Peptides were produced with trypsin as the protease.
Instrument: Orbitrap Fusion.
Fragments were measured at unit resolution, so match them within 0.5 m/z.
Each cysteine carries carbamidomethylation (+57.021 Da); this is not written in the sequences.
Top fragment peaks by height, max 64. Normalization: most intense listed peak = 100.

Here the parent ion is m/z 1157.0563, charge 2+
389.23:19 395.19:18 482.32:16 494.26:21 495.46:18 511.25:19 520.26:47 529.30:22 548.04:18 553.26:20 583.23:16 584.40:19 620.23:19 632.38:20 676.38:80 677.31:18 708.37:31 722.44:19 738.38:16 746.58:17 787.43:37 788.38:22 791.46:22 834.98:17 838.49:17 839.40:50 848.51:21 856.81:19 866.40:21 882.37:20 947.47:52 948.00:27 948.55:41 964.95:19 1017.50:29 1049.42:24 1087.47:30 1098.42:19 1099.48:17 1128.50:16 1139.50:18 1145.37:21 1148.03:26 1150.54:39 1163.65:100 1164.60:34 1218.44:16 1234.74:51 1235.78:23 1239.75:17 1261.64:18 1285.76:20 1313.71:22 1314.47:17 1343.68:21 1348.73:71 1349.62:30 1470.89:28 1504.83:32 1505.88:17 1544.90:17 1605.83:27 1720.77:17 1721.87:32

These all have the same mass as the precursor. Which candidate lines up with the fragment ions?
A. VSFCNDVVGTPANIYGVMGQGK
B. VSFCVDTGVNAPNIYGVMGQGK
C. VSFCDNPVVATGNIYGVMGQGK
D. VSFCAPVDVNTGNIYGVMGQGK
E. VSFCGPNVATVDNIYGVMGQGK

Option B. Totals of matched b and y ions: 7 for A, 15 for B, 5 for C, 5 for D and 6 for E.

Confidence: 0.99
Fragment assignments:
y4 389.23
y5 +M 520.26
y7 +GV 676.38
y8 +Y 839.40
y11 +PNI 1163.65
y12 +A 1234.74
y13 +N 1348.73
y15 +GV 1504.83
y16 +T 1605.83
y17 +D 1720.77
b4 494.26
b6 +VD 708.37
b8 +TG 866.40
b11 +VNA 1150.54
b7-H2O 791.46
b9-H2O 947.47
b13-H2O 1343.68
a8 838.49
prec-H2O++ 1148.03
y7 13C 677.31
y11 13C 1164.60
y12 13C 1235.78
y13 13C 1349.62
y15 13C 1505.88